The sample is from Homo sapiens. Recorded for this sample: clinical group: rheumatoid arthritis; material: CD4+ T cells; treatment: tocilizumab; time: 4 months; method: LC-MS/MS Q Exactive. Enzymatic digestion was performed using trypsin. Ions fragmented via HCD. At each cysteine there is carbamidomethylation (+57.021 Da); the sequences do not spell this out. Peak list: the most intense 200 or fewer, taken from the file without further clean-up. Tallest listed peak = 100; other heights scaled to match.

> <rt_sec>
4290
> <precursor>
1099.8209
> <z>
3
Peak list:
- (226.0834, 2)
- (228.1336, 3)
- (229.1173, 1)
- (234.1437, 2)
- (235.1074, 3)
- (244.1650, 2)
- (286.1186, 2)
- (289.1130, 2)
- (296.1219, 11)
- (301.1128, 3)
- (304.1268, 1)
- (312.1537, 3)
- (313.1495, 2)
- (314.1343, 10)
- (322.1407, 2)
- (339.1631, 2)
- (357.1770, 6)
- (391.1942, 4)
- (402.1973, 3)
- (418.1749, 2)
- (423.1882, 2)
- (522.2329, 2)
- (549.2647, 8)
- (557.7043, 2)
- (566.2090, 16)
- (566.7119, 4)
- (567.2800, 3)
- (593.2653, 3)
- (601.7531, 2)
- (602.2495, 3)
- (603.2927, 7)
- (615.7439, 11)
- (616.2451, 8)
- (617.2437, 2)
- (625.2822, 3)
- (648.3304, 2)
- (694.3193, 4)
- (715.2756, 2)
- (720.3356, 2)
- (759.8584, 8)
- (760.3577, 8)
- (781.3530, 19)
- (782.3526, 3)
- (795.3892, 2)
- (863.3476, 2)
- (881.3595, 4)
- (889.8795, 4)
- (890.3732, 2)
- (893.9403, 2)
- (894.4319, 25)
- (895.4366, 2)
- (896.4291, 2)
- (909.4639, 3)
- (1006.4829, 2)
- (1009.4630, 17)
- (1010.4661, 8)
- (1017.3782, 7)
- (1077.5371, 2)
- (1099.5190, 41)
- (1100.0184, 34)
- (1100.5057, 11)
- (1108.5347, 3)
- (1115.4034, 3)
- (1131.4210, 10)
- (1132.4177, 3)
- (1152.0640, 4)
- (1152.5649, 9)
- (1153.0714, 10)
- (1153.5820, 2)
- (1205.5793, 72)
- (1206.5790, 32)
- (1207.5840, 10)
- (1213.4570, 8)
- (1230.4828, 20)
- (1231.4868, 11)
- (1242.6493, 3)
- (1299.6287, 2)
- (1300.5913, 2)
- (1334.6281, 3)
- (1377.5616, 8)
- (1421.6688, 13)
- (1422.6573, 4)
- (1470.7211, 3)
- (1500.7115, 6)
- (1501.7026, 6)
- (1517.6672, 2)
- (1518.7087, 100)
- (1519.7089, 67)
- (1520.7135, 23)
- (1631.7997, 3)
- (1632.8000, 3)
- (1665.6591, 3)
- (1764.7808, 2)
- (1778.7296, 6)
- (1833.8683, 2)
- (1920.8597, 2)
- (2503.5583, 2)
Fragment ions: 228.1336 NL internal | 229.1173 DI internal | 235.1074 FS internal | 289.1130 SSN internal | 296.1219 PSE-H2O internal | 301.1128 b3 | 304.1268 FSS-H2O internal | 312.1537 PVD internal | 314.1343 PSE internal | 322.1407 FSS internal | 391.1942 y3 | 402.1973 SSNL internal | 522.2329 y4 | 557.7043 b10-NH3++ | 566.2090 b10++ | 566.7119 b10++ M+1 | 593.2653 y5 | 603.2927 y11++ | 615.7439 b11++ | 616.2451 b11++ M+1 | 625.2822 PSEPVD internal | 694.3193 y6 | 759.8584 y14++ | 760.3577 y14++ M+1 | 781.3530 y7 | 782.3526 y7 M+1 | 881.3595 b16-NH3++ | 889.8795 b16++ | 890.3732 b16++ M+1 | 894.4319 y8 | 895.4366 y8 M+1 | 1009.4630 y9 | 1010.4661 y9 M+1 | 1017.3782 b9 | 1108.5347 y10 | 1131.4210 b10 | 1132.4177 b10 M+1 | 1205.5793 y11 | 1206.5790 y11 M+1 | 1207.5840 y11 M+2 | 1213.4570 b11-NH3 | 1230.4828 b11 | 1231.4868 b11 M+1 | 1334.6281 y12 | 1377.5616 b12 | 1421.6688 y13 | 1500.7115 y14-H2O | 1501.7026 y14-H2O M+1 | 1518.7087 y14 | 1519.7089 y14 M+1 | 1520.7135 y14 M+2 | 1631.7997 y15 | 1632.8000 y15 M+1 | 1665.6591 b15 | 1778.7296 b16
Interpretation: NGEENKDDDNVFSSNLPSEPVDISTAMSER picked at isotope +1
Assignment confidence: high
Lower-ranked matches: none found
Modifications: none
Molecular formula: C134H210N38O57S
Calculated monoisotopic mass: 3295.4423 Da
Explained intensity: 75%
Protein match: Protein SON (SON, P18583)
Measured neutral mass: 3296.441 Da (M+1 peak)
Residues the ladder does not order: N1-E3, E4-D9, S13-N15, S28-R30